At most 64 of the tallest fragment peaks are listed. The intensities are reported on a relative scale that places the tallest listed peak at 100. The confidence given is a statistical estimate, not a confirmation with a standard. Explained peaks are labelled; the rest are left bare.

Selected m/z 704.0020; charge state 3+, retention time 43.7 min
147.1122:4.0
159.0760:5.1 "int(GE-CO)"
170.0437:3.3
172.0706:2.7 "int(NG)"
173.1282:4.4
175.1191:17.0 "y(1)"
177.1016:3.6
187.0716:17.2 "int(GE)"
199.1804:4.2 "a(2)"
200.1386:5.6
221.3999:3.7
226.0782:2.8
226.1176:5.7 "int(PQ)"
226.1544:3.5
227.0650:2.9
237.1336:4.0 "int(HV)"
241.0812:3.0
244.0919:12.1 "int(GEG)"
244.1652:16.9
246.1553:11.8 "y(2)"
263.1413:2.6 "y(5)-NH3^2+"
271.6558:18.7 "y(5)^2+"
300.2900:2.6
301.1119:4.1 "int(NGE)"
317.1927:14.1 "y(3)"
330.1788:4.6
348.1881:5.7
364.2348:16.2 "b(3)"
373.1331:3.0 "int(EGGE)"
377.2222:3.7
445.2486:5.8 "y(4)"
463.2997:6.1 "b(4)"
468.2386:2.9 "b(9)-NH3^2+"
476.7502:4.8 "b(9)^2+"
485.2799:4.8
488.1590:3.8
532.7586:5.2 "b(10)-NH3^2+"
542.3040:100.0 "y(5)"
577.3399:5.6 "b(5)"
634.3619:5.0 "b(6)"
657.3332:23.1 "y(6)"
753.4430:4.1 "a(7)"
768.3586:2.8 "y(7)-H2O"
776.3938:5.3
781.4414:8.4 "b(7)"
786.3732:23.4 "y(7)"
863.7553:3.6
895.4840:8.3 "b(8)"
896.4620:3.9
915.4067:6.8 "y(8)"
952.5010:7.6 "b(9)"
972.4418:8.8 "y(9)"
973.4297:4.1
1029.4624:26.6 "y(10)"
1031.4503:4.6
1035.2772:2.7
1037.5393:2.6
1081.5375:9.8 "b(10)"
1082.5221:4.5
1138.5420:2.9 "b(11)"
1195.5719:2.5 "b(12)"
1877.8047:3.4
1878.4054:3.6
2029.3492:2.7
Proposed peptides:
1. ILHVNGFNGEGGEEDPQAAR (99%)
Chemical formula: C89H136N28O32
Calculated monoisotopic mass: 2108.9875 Da
Intensity explained: 77%
Bonds covered: 17 of 19
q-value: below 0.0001
Source protein: Guanine nucleotide-binding protein G(s) subunit alpha isoforms short (GNAS, P63092)
Organism: Homo sapiens
Order not fixed by the main ion series: I1-H3

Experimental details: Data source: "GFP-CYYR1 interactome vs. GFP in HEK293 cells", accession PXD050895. The sample under study is from Homo sapiens. Conditions of this sample: strain: HEK293; material: cell lysate; extract: GFP-Trap affinity pull-down. Digestion was done with trypsin. The measurements used Q Exactive HF-X as the mass spectrometer and HCD for fragmentation.